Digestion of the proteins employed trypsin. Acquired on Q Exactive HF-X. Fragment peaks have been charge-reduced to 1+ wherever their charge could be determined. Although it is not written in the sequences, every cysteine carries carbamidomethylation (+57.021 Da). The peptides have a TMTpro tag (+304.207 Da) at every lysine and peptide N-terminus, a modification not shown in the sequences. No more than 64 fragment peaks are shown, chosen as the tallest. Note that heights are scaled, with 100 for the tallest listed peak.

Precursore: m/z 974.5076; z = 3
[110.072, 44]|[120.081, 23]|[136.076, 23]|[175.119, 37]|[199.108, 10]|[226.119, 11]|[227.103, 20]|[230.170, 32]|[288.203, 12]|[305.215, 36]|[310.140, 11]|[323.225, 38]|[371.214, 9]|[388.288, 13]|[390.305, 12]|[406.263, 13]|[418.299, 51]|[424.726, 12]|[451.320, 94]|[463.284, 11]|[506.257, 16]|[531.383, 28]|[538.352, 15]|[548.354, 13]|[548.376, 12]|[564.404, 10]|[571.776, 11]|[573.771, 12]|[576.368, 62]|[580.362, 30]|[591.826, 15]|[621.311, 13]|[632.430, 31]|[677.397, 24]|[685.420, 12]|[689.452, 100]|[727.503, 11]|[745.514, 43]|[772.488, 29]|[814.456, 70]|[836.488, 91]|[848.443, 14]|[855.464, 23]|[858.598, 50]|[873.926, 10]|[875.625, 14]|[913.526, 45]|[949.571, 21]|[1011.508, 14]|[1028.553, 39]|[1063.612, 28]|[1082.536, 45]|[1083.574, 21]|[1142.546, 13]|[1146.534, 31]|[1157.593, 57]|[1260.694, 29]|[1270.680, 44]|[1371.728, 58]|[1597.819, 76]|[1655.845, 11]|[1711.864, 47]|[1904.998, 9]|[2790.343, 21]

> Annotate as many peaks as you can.
imm(H) = 110.072, imm(F) = 120.081, y1 = 175.119, int(PE-CO) = 199.108, int(PE) = 227.103, y2 = 288.203, cleaved tag = 305.215, b1 = 406.263, b2 = 463.284, y4 = 548.354, a3 = 548.376, b3 = 576.368, y5 = 677.397, b4 = 689.452, b5-CH4SO = 772.488, y6 = 814.456, b5 = 836.488, y7 = 913.526, b6 = 949.571, y8 = 1028.553, b7 = 1063.612, y9 = 1157.593, b10-CH4SO = 1260.694, y10 = 1270.680, y11 = 1371.728, y13 = 1597.819, y15 = 1711.864

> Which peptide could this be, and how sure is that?
TGILM[+15.9949]LNM[+15.9949]GGPETLEDVHEFLLR, probability 99%

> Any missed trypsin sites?
Zero missed sites.

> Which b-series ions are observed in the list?
b1, b2, b3, b4, b5, b6 and b7.